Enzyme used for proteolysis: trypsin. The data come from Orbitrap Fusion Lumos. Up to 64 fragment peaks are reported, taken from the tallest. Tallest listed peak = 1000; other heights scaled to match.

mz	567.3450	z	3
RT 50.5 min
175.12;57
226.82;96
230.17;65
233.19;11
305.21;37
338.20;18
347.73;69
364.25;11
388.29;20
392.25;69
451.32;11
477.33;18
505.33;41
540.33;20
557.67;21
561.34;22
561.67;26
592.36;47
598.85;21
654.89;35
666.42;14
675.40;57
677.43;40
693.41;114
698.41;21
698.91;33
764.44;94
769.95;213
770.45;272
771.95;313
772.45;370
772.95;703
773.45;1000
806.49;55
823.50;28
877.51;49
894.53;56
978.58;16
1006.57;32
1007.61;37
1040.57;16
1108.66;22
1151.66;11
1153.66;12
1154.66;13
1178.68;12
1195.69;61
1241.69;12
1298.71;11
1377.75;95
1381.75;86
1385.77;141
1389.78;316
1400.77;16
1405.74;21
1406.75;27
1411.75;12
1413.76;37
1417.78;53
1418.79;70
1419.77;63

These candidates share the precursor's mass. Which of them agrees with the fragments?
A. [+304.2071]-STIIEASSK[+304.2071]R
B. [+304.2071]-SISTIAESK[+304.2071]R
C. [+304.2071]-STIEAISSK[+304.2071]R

Candidate B. Matched ions (b and y): 5 for A, 15 for B and 5 for C.

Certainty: 99%
Explained peaks: 175.12 y1, 347.73 y3^2, 823.50 y4, 894.53 y5, 1007.61 y6, 1108.66 y7, 1195.69 y8, 654.89 y9^2, 392.25 b1, 505.33 b2, 592.36 b3, 693.41 b4, 806.49 b5, 877.51 b6, 1006.57 b7, 677.43 y3-17, 1178.68 y8-17, 675.40 b4-18, 364.25 a1, 477.33 a2, 978.58 a7, 561.34 prec-18^3, 561.67 prec-17^3, 305.21 cleaved tag